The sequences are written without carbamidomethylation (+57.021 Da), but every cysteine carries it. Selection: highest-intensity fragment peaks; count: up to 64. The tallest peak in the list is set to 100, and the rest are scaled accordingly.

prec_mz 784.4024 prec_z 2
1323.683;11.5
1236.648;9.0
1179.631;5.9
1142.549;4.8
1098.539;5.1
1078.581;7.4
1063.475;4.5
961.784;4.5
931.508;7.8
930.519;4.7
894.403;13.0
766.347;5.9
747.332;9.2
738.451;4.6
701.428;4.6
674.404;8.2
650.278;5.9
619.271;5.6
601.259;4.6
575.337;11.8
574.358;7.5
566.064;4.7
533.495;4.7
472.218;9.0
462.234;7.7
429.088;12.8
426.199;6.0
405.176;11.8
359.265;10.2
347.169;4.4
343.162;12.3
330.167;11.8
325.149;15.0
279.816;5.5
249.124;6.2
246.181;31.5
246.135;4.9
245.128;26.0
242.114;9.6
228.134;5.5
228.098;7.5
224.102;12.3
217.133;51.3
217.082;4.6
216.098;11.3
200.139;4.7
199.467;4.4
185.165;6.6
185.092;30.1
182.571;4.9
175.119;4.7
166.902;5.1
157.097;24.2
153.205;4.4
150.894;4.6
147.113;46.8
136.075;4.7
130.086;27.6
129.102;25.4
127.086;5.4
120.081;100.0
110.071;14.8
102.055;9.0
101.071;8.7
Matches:
1. FPSGTFEQVSQ[Deamidated]LVK: high
2. FPSGTFEQ[Deamidated]VSQLVK: very low
Mods: deamidation on Q11
Calculated mass: 1566.7930 Da
Precursor error: -1.7 ppm
Bond coverage: 11 of 13
Neutral mass: 1566.790 Da
Residues whose order the peaks leave open: F1-P2, S10-Q11
Peak identities for the leading candidate:
imm F: 120.081
a2: 217.133
y1: 147.113
y2: 246.181
internal-PS: 185.092
y1-NH3: 130.086
b2: 245.128
y1-H2O: 129.102
internal-PS-CO: 157.097
b8: 894.403
internal-PSGT: 343.162
internal-PSG-H2O: 224.102
internal-FEQ: 405.176
internal-SQ[Deamidated]L: 330.167
y5: 575.337
y12: 1323.683
y3: 359.265
internal-PSG: 242.114
b5-H2O: 472.218
imm E: 102.055
y11: 1236.648
imm Q: 101.071
y6: 674.404
y8: 931.508
y9: 1078.581
internal-TF: 249.124
b7: 766.347
y10: 1179.631
internal-PSGTFE: 619.271
internal-QV: 228.134
internal-QV-CO: 200.139
internal-SQ[Deamidated]: 217.082
b10-NH3: 1063.475

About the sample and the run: The sample analysed here came from Homo sapiens. The sample: clinical group: histologically normal; time: adult; material: monocytes; extract: SDS-PAGE gel protein fractionation; method: gel fractionation, LTQ Orbitrap Velos; fraction: 21. The protein sample was treated with trypsin for digestion. Peptides were fragmented with HCD.